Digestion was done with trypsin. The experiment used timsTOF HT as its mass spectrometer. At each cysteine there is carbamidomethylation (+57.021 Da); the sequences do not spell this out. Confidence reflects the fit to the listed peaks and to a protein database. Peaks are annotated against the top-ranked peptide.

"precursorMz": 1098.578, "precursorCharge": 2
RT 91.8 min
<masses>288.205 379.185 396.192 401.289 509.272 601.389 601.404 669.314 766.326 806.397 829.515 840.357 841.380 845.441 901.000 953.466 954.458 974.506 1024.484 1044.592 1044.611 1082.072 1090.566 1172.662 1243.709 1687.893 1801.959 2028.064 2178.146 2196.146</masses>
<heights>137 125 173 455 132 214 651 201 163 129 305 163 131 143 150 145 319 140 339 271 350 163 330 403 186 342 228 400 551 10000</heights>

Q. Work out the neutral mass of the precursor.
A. Using (m/z − 1.00728) × 2, the mass is 2195.141 Da.

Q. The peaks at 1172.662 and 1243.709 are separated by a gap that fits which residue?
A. Gap: 71.047 | Match: alanine (A) | Residue mass: 71.037

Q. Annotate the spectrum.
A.
prec	2196.146
y5	601.404
y3	401.289
y10	1172.662
y9	1044.611
y15	1687.893
b9	1024.484
y7	829.515
b5	669.314
y11	1243.709
b3	396.192
b6-NH3	766.326
b7	840.357
y16 2+	901.000
b8	953.466
y17 2+	974.506
y2	288.205
b4	509.272

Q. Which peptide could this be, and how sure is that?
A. FTFICNGLAQNTEVTVLLR
Estimated probability: 0.99
Other possibilities: none found

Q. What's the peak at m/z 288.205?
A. mz=288.205; ion=y2; description=the last 2 residues (LR), charge 1+

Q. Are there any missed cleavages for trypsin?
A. The peptide contains none.

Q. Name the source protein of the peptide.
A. Uncharacterized protein (A0AB39AIB4, Pseudomonas phage), residues 9 to 27.

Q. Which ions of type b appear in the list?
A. b3, b4, b5, b7, b8 and b9.